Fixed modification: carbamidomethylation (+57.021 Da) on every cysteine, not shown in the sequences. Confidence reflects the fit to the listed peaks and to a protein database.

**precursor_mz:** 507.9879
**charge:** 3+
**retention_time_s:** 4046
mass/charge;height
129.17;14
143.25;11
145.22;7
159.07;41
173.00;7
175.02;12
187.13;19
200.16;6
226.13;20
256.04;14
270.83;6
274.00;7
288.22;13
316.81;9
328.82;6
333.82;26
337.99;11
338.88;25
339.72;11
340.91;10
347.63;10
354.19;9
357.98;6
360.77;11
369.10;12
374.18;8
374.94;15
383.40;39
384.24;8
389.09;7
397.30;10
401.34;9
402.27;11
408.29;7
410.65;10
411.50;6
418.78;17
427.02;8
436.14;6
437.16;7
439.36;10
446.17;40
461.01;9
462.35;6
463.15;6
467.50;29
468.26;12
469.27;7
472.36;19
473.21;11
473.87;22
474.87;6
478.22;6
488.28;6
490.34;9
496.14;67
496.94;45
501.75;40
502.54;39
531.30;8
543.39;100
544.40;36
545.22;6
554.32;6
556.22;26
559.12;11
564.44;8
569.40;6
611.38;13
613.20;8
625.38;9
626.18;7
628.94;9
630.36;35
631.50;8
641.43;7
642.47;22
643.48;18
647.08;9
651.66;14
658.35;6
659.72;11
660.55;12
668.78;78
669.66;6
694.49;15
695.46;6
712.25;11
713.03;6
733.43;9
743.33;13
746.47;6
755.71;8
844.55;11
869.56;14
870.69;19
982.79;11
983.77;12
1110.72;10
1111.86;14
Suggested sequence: VSPQKLNLVAALIR
Reliability: almost certain
Modifications: none
Molecular formula: C69H124N20O18
Calculated mass: 1520.9402 Da
Mass error: +1.1 ppm
Share of listed intensity explained: 35%
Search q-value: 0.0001
Measured neutral mass: 1520.942 Da
Matched peaks: 175.02 (y1), 288.22 (y2), 401.34 (y3), 472.36 (y4), 543.39 (y5), 642.47 (y6), 755.71 (y7), 869.56 (y8), 982.79 (y9), 1110.72 (y10), 556.22 (y10^2), 668.78 (y12^2), 446.17 (y12^3), 712.25 (y13^2), 187.13 (b2), 270.83 (b5^2), 490.34 (b9^2), 383.40 (y3-H2O), 159.07 (a2), 625.38 (y6-NH3 or a6), 384.24 (y3-H2O M+1), 544.40 (y5 M+1)

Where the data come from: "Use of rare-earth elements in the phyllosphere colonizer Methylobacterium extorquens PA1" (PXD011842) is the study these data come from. The sample under study is from Methylorubrum extorquens PA1. Recorded for this sample: strain: PA1; material: bacterial cells; setting: in planta (Arabidopsis thaliana phyllosphere). Protease used: trypsin. The measurements used Orbitrap Fusion as the mass spectrometer and HCD for fragmentation. Fragment masses are of low resolution, good to about 0.5 m/z.